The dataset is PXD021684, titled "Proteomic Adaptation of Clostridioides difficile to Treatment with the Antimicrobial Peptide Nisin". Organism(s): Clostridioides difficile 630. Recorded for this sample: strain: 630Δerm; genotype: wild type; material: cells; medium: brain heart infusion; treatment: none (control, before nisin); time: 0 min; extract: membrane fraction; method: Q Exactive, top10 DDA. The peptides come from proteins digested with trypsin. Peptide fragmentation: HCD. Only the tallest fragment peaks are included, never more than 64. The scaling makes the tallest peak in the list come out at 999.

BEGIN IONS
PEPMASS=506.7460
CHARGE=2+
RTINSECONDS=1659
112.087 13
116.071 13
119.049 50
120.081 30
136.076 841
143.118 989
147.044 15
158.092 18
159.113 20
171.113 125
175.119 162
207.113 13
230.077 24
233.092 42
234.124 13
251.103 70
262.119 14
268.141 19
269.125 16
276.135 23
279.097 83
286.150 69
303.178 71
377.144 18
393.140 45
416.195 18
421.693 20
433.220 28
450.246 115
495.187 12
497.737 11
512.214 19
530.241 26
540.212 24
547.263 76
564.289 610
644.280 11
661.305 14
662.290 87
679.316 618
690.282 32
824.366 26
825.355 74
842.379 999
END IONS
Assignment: GIYDNFQR
Estimated probability: 0.99
Other candidates: n/a
Modifications: none; Elemental formula: C45H65N13O14; Theoretical neutral mass: 1011.4774 Da; Mass error: +0.1 ppm; Share of listed intensity explained: 95%; Bond coverage: 6 of 7; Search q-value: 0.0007; Organism: Clostridioides difficile; Precursor neutral mass: 1011.477 Da; Order not fixed by the main ion series: G1-I2
Fragment matches: 112.087 immonium R-NH3 | 120.081 immonium F | 136.076 immonium Y | 143.118 a2 | 158.092 y1-NH3 | 171.113 b2 | 175.119 y1 | 230.077 internal DN | 234.124 internal NF-CO | 251.103 internal YD-CO | 262.119 internal NF | 276.135 internal FQ | 279.097 internal YD | 286.150 y2-NH3 | 303.178 y2 | 377.144 internal DNF | 393.140 internal YDN | 421.693 y6^2 | 433.220 y3-NH3 | 450.246 y3 | 497.737 prec-H2O^2 | 540.212 internal YDNF | 547.263 y4-NH3 | 564.289 y4 | 661.305 y5-H2O | 662.290 y5-NH3 | 679.316 y5 | 824.366 y6-H2O | 825.355 y6-NH3 | 842.379 y6